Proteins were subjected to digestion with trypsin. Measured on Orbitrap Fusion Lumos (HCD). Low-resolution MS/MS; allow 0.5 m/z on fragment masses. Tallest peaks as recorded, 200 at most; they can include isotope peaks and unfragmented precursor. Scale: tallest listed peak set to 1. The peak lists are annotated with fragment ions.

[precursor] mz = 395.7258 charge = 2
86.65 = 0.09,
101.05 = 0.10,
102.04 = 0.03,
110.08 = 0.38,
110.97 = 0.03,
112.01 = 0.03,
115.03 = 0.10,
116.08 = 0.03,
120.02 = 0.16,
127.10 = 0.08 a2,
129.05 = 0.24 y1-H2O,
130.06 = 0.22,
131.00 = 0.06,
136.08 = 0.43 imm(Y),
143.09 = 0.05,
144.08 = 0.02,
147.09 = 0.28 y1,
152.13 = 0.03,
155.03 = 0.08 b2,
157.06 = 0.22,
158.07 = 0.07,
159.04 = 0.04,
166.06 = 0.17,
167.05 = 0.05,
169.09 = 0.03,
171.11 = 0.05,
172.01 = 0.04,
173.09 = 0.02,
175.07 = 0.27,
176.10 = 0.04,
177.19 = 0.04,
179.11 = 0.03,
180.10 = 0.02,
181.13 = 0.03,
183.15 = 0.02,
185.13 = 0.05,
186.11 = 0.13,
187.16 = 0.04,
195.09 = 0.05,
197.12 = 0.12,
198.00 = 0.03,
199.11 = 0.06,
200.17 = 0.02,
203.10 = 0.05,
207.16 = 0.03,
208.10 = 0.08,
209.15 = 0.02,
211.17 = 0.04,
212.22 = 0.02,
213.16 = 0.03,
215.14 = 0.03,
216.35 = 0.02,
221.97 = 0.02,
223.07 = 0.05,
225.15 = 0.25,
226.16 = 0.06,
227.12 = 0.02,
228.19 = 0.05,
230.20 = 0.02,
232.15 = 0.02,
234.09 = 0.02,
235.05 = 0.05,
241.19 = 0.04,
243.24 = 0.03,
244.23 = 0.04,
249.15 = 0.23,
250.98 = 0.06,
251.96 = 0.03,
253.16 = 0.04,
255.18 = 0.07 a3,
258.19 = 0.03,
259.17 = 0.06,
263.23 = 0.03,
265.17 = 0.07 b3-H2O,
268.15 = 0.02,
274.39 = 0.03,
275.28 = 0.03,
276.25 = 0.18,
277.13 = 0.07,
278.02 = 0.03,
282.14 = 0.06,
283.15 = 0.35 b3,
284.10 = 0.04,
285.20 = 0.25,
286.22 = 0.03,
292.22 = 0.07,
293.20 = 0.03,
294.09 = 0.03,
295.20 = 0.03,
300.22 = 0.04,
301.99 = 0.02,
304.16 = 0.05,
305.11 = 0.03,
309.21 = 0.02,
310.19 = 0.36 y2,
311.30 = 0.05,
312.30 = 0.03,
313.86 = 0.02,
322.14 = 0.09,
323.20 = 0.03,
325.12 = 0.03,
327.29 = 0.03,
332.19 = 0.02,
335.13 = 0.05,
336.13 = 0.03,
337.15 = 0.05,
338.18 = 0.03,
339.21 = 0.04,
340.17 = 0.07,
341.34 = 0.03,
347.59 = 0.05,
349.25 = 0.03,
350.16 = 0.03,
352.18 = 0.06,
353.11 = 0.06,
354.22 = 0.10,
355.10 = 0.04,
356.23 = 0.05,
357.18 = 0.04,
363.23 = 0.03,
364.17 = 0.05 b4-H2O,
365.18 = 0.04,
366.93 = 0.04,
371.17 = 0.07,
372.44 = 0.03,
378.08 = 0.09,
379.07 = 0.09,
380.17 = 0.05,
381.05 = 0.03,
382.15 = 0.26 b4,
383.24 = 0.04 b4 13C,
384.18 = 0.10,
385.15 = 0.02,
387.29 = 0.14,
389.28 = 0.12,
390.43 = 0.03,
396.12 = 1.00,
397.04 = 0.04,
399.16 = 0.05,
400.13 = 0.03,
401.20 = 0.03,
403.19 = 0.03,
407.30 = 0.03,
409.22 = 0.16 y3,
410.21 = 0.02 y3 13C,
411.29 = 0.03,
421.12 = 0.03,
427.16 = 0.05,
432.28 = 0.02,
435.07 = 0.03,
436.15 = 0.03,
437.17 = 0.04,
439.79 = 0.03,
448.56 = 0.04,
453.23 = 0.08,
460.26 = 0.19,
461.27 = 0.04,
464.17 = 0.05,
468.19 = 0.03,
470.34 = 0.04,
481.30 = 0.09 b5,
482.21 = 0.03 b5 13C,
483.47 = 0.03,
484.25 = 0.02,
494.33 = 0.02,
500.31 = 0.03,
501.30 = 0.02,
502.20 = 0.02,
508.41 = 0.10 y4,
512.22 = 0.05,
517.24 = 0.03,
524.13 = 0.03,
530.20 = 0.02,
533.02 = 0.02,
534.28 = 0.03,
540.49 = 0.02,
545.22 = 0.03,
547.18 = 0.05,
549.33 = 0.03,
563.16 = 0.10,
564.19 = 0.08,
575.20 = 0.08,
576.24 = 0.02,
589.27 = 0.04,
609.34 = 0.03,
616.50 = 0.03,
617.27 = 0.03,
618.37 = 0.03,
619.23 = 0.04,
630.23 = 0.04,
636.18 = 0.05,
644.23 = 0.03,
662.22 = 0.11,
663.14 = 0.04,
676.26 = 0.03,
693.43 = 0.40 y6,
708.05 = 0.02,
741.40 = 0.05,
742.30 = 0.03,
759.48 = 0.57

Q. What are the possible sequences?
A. PGQVVYK [99%]

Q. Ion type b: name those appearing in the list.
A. b2, b3, b4 and b5.

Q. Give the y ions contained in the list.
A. y1, y2, y3, y4 and y6.

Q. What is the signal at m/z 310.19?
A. The identity of the m/z 310.19 peak is y2: the last 2 residues (YK), charge 1+.